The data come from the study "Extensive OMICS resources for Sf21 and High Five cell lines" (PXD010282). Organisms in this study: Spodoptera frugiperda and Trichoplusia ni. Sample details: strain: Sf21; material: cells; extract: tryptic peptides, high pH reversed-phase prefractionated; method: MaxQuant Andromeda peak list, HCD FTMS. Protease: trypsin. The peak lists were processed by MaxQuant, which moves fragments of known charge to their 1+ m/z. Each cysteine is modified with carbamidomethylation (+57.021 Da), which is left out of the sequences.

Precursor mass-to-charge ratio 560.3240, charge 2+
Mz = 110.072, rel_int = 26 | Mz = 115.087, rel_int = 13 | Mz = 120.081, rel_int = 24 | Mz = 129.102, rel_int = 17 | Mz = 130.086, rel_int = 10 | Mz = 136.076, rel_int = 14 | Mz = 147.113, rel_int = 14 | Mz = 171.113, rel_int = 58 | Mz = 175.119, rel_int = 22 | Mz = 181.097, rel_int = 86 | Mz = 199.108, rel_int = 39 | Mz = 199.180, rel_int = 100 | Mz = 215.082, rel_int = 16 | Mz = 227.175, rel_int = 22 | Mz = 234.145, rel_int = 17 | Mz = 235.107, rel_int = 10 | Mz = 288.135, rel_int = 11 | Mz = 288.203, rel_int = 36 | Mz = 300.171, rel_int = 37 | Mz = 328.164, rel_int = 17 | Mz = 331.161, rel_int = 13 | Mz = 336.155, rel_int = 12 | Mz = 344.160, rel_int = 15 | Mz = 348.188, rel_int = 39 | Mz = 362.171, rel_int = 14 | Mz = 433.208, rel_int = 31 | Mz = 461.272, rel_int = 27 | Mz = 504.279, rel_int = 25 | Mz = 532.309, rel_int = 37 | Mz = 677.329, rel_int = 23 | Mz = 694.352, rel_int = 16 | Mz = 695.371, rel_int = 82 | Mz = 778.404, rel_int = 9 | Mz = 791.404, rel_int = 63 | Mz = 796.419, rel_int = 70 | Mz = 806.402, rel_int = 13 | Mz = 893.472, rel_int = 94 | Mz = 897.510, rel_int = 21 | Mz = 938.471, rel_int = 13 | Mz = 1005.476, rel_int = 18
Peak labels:
147.11: y1
234.15: y2
348.19: y3
461.27: y4
532.31: y5
695.37: y6
796.42: y7
893.47: y8
227.18: b2
129.10: y1-H2O
130.09: y1-NH3
331.16: y3-NH3
778.40: y7-H2O
199.18: a2
171.11: int(PT-CO)
181.10: int(PT-H2O)
199.11: int(PT)
235.11: int(YA)
336.16: int(TYA)
344.16: int(PTY-H2O)
362.17: int(PTY)
433.21: int(PTYA)
136.08: Imm-Y
Possible identities: {"ILPTYALNSK": 0.99}
PTMs: none | Elemental formula: C52H86N12O15 | Theoretical neutral mass: 1118.6336 Da | Precursor error: -0.1 ppm | Explained intensity: 68% | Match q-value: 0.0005 | Taxon: Spodoptera frugiperda | Observed mass: 1118.633 Da | Residues whose order the peaks leave open: none